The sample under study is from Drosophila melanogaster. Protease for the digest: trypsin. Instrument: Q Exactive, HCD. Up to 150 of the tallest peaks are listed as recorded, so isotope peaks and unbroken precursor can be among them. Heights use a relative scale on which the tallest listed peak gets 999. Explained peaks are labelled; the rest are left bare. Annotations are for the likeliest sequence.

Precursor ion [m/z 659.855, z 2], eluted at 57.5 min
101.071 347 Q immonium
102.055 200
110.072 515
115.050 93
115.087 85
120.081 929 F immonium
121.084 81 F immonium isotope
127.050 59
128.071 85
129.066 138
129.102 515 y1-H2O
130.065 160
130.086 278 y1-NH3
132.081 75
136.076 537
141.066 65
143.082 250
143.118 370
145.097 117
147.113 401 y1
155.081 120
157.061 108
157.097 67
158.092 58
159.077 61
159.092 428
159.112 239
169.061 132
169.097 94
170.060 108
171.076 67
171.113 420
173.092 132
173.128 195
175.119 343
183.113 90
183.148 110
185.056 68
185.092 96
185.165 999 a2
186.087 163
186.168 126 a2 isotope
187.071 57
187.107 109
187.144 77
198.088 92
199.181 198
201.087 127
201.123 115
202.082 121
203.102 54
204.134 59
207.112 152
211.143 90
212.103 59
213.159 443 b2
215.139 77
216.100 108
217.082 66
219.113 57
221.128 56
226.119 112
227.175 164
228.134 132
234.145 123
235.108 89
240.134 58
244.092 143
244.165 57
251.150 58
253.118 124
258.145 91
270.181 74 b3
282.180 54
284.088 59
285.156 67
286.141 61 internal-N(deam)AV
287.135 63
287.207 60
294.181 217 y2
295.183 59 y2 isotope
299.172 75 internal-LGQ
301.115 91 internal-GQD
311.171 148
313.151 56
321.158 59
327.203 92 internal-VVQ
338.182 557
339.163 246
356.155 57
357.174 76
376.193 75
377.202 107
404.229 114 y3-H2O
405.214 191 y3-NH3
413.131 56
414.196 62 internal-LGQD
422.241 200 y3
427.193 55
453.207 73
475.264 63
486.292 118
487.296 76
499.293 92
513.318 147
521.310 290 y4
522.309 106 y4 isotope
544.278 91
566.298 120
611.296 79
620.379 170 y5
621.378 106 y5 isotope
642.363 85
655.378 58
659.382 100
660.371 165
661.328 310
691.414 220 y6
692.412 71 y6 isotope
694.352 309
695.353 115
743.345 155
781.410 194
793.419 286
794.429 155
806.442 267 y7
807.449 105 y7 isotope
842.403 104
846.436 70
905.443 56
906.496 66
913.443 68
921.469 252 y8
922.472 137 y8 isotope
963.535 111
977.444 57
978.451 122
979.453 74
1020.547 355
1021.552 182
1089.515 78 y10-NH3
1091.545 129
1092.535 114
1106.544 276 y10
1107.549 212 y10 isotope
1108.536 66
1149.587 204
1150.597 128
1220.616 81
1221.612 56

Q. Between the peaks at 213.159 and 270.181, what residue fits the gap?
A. The interval measures 57.022 and matches glycine (G), residue mass 57.021.

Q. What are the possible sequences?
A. VLGQDN(deam)AVVQFK (confidence 99%)

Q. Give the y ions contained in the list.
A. y1, y2, y3, y4, y5, y6, y7, y8 and y10.

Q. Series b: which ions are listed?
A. b2 and b3.

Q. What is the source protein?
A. Small ubiquitin-related modifier (Sumo, O97102), residues 17 to 28.

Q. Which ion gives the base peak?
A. The signal at m/z 185.165 corresponds to a2, namely the first 2 residues (VL), charge 1+, minus CO.